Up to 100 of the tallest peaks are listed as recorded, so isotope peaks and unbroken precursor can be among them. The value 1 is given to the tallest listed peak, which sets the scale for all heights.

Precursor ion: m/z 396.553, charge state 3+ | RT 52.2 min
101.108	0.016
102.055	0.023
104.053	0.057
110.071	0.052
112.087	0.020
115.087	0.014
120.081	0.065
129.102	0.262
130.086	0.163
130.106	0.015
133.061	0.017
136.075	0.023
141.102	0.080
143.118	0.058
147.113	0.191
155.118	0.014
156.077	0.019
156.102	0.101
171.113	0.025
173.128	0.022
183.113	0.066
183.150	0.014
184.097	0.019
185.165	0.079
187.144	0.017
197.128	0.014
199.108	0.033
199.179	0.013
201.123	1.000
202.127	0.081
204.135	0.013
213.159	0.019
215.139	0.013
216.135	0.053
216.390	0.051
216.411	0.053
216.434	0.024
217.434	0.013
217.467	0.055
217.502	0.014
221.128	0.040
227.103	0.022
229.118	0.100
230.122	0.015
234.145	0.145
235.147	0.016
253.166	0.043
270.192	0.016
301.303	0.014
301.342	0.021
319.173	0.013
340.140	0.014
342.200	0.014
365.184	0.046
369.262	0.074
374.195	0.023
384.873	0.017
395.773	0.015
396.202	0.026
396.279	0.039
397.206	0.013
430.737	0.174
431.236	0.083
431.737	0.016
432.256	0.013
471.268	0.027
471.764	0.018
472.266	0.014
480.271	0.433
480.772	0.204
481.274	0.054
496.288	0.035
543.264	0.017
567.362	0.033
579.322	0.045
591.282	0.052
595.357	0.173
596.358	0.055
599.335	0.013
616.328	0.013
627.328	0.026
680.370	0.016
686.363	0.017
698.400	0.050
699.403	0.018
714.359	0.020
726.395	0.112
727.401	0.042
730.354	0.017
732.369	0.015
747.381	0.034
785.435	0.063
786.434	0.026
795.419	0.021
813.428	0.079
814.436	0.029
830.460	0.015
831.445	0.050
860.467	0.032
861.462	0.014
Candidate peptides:
* DIVLRPEMSK: very high, 99%
Modifications: none
Chemical formula: C51H90N14O16S
Calculated monoisotopic mass: 1186.6380 Da
Share of listed intensity explained: 63%
Protein's organism: Mus musculus
Measured neutral mass: 1186.637 Da
Peak annotations: immonium K 101.11, immonium E 102.06, immonium M 104.05, immonium R-NH3 112.09, y1-H2O 129.10, y1-NH3 130.09, y1-H2O+i 130.11, y1 147.11, int IV-CO 185.17, int PE-CO 199.11, a2 201.12, a2+i 202.13, int IV 213.16, y2-H2O 216.14, int PE 227.10, b2 229.12, b2+i 230.12, y2 234.15, y2+i 235.15, int LR 270.19, y3 365.18, int VLR 369.26, y6^2 374.20, y7^2 430.74, y7^2+i 431.24, y7^2+2i 431.74, y8-H2O^2 471.27, y8^2 480.27, y8^2+i 480.77, y8^2+2i 481.27, int LRPE 496.29, y5 591.28, y6-NH3 730.35, y6 747.38, y7 860.47

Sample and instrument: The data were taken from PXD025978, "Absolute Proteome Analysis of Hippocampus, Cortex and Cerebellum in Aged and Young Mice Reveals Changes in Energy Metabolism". Species: Mus musculus. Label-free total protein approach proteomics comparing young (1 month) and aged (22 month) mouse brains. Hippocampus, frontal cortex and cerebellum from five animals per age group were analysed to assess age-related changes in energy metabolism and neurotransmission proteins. Conditions of this sample: strain: C57BL/10J; extract: SDS lysate, MED FASP LysC and trypsin digest. Protein digestion was performed with trypsin. Acquired on Q Exactive HF with HCD.